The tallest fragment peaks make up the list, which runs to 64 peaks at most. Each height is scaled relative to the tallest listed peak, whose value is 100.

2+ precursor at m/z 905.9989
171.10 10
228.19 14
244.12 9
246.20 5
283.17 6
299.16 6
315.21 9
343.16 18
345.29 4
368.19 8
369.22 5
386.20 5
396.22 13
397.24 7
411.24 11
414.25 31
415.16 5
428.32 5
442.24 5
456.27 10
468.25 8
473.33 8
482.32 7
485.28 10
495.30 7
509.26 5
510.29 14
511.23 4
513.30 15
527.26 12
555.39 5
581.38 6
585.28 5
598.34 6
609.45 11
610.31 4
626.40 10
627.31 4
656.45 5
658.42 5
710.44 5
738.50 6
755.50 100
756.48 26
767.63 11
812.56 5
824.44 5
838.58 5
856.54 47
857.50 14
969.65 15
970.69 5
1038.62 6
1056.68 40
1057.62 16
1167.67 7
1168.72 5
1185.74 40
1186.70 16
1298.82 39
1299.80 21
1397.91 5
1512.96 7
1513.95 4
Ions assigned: 246.20 y2 +VK | 345.29 y3 +V | 473.33 y4 +Q | 658.42 y6 +GQ | 755.50 y7 +P | 856.54 y8 +T | 969.65 y9 +L | 1056.68 y10 +S | 1185.74 y11 +E | 1298.82 y12 +L | 1397.91 y13 +V | 1512.96 y14 +D | 171.10 b2 +AV | 228.19 b3 +G | 299.16 b4 +A | 414.25 b5 +D | 513.30 b6 +V | 626.40 b7 +L | 456.27 y4-NH3 | 738.50 y7-NH3 | 838.58 y8-H2O | 1167.67 y11-H2O | 396.22 b5-H2O | 495.30 b6-H2O | 824.44 b9-H2O | 386.20 a5 | 485.28 a6 | 598.34 a7 | 415.16 b5 13C | 627.31 b7 13C | 756.48 y7 13C | 857.50 y8 13C | 970.69 y9 13C | 1057.62 y10 13C | 1186.70 y11 13C | 1299.80 y12 13C | 1513.95 y14 13C
ID: AVGADVLESLTPGQQVVK
Conf.: 99%
Elemental formula: C79H135N21O27; Intensity explained: 74%; Bond coverage: 14 of 17; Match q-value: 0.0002; Protein match: Signal recognition particle protein (ffh, B8I7T1); Position in protein: 61-78; Protein's organism: Ruminiclostridium cellulolyticum; Observed mass: 1809.983 Da

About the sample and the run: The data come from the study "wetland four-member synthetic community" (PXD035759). Sample conditions: organism: Ruminiclostridium cellulolyticum + Desulfovibrio vulgaris + Methanospirillum hungatei + Methanosaeta concilii; strain: H10 + Hildenborough + JF-1 + GP6; material: cells (quad-culture cell pellet); medium: modified VM medium with 10 g/L cellulose. Digestion was done with trypsin. Spectra were acquired by HCD fragmentation; the instrument was LTQ Orbitrap Elite. Fragments were measured at unit resolution, so match them within 0.5 m/z.